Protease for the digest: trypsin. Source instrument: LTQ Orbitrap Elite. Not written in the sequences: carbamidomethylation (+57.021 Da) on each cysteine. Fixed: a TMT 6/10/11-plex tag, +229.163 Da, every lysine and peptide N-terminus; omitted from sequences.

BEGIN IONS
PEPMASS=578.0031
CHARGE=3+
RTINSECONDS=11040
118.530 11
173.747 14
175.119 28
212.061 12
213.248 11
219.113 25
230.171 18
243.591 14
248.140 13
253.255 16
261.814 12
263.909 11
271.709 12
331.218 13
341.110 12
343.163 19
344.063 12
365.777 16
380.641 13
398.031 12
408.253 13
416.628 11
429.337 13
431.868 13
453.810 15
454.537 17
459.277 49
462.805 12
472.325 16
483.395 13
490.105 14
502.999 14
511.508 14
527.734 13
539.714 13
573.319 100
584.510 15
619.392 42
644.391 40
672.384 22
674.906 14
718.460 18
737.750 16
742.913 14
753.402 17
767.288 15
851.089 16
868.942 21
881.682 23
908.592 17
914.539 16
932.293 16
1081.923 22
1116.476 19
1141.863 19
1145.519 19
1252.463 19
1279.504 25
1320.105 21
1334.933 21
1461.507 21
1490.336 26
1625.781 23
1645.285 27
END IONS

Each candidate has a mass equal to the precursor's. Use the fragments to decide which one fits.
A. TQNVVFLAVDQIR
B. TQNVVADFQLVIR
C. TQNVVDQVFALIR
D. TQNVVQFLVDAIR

C, namely TQNVVDQVFALIR.

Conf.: confident, 99%
Annotated peaks: y1 = 175.119 | whole tag = 230.171 | b1 = 331.218 | internal-VDQ = 343.163 | b2 = 459.277 | y4 = 472.325 | b3 = 573.319 | y5 = 619.392 | a4 = 644.391 | b4 = 672.384 | y6 = 718.460